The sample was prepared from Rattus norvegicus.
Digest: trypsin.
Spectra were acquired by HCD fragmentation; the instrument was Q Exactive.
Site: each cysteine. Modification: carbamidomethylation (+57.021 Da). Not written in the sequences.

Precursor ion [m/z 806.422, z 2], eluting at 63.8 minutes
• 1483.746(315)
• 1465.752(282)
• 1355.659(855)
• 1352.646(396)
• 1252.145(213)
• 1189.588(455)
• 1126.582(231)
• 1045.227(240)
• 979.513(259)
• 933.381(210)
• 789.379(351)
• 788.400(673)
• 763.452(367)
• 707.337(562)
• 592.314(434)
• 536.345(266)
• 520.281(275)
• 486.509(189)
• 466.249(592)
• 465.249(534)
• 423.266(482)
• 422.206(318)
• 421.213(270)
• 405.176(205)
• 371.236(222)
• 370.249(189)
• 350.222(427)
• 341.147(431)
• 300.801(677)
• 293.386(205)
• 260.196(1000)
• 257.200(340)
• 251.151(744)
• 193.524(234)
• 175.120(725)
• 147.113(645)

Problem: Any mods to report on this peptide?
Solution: No, nothing to report.

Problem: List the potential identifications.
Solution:
1) KKNDFEQGELYLK - 99%

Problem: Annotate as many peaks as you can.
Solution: {"y2": 260.196, "y11": 1355.659, "y1": 147.113, "y3": 423.266, "b10": 1189.588, "b11": 1352.646, "b2": 257.200, "y12": 1483.746, "b12": 1465.752, "y4": 536.345, "y8": 979.513, "y9": 1126.582, "b3": 371.236, "internal FEQ": 405.176}

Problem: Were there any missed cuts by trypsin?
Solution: 2 skipped, after K1 and K2.